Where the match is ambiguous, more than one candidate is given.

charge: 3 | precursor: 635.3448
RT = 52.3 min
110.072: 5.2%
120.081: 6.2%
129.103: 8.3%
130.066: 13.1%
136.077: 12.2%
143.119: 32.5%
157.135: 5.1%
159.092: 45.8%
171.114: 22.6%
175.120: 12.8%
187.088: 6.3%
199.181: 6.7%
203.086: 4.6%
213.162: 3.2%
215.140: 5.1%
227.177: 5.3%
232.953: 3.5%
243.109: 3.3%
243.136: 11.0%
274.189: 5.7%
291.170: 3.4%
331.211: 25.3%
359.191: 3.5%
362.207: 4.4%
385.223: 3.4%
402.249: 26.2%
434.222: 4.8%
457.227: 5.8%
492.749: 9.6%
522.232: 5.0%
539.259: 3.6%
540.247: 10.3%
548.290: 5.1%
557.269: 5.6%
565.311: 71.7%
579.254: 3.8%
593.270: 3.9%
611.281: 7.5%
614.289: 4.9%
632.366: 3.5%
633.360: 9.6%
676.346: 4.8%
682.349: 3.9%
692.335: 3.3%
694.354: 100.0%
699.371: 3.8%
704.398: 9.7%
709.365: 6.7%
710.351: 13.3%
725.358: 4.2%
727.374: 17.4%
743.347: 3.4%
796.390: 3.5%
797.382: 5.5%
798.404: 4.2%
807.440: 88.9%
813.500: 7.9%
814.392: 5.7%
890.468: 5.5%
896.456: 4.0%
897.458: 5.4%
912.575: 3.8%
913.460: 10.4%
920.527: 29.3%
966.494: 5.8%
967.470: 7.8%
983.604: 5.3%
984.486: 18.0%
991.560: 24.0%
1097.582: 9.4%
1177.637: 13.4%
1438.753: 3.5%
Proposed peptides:
- AVSNGGAGLWALLEYAGVR (very high)
Modified residues: none | Elemental formula: C86H134N24O25 | Theoretical neutral mass: 1902.9952 Da | Bonds covered: 13 of 18 | Source protein: Aminotransferase, DegT/DnrJ/EryC1/StrS family (DVU_3005, Q726V1) | Location: 49-67 | Species: Nitratidesulfovibrio vulgaris | Precursor neutral mass: 1903.013 Da | Residues the ladder does not order: A1-V2, S3-A7
Fragment assignments:
y(6): 694.354
y(7): 807.440
y(5): 565.311
immonium W: 159.092
a(2): 143.119
y(8): 920.527
y(4): 402.249
y(3): 331.211
y(9): 991.560
b(2): 171.114
b(11): 984.486
b(9): 727.374
y(10): 1177.637
b(9)-17: 710.351
y(1): 175.120
immonium Y: 136.077
int(LE): 243.136
b(10): 913.460
b(7)-17: 540.247
b(12): 1097.582
b(11)-17: 967.470
b(9)-18: 709.365
int(LL-28): 199.181
b(11)-18: 966.494
y(2): 274.189
b(7): 557.269
int(LL): 227.177
y(5)-17: 548.290
int(LE-28): 215.140
b(8): 614.289
y(6)-18: 676.346
b(7)-18: 539.259
y(4)-17: 385.223
int(GGAG): 243.109
Likely co-fragmented peptide: AMLQQDLTLWASAIASGK, 3+, precursor 635.34. Ions: b(2) 203.086, y(3) 291.170, y(4) 362.207, y(7) 633.360, y(8) 704.398

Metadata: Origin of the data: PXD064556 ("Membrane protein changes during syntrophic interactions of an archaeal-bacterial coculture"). The study's record names Nitratidesulfovibrio vulgaris str. Hildenborough and Methanococcus maripaludis S2. Sample conditions: material: whole cells; medium: CCMA medium, anaerobic, 37 °C; time: stationary phase. Digestion of the proteins employed trypsin. Mass spectrometer: Orbitrap Exploris 480. Fragmentation method: HCD.